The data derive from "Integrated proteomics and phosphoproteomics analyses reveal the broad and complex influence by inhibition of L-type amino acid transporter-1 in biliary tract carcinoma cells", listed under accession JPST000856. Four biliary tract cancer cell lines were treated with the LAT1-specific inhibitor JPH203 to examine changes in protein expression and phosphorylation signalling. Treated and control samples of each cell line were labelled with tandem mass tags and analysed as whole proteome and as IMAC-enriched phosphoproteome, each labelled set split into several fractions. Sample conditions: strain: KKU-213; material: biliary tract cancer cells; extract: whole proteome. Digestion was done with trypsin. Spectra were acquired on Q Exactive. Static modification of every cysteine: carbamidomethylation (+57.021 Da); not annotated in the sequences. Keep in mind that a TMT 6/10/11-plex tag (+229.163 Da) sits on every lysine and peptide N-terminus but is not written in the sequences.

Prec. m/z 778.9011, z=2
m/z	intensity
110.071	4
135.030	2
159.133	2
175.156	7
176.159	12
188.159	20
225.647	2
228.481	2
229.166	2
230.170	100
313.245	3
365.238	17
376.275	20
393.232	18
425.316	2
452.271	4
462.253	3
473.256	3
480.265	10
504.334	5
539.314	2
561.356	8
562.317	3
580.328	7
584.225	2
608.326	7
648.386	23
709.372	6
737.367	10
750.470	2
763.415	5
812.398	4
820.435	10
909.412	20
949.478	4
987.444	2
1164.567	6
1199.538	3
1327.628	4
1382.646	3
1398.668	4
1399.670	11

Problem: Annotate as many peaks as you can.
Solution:
376.275	y1+
504.334	y2+
561.356	y3+
648.386	y4+
763.415	y5+
820.435	y6+
949.478	y7+
1164.567	y9+
393.232	b1+
480.265	b2+
608.326	b3+
737.367	b4+
909.412	b6+
462.253	b2-H2O+
365.238	a1+
452.271	a2+
580.328	a3+
709.372	a4+
230.170	tag ion

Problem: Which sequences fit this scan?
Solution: YSQEGN(+0.98)SGQK
Posterior probability: 99%
Runners-up: none found

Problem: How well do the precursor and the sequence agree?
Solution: Taking 778.9015 as the calculated m/z, the error equals -0.5 ppm.

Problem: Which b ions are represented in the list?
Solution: b1, b2, b3, b4 and b6.

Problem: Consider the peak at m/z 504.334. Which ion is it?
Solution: The peak at m/z 504.334 comes from y2+, that is, the last 2 residues (QK), charge 1+.